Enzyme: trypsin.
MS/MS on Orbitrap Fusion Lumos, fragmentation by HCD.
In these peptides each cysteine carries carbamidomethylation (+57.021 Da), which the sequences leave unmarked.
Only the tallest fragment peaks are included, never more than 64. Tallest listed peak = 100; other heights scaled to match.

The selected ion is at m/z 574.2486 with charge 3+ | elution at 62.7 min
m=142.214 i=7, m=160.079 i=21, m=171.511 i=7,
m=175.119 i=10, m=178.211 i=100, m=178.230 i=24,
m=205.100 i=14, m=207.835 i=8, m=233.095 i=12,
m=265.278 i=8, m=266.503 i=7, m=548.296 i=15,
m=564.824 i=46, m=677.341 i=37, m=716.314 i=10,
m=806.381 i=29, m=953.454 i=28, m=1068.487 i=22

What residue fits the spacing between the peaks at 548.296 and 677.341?
The spacing comes out at 129.045. That corresponds to glutamate (E), residue mass 129.043.

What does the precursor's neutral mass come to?
Evaluating 3 × (m/z − 1.00728) gives 1719.724 Da.

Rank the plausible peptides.
MTGSEFDFEEMK(+114.04)R [near certain]

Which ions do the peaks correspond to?
m/z 175.119: y1
m/z 205.100: a2
m/z 233.095: b2
m/z 548.296: y3
m/z 677.341: y4
m/z 716.314: y10(2+)
m/z 806.381: y5
m/z 953.454: y6
m/z 1068.487: y7

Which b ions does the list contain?
b2.

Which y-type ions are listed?
y1, y3, y4, y5, y6, y7 and y10.

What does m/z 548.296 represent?
At m/z 548.296 the ion is y3, which denotes the last 3 residues (MKR), charge 1+.

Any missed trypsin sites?
It has none.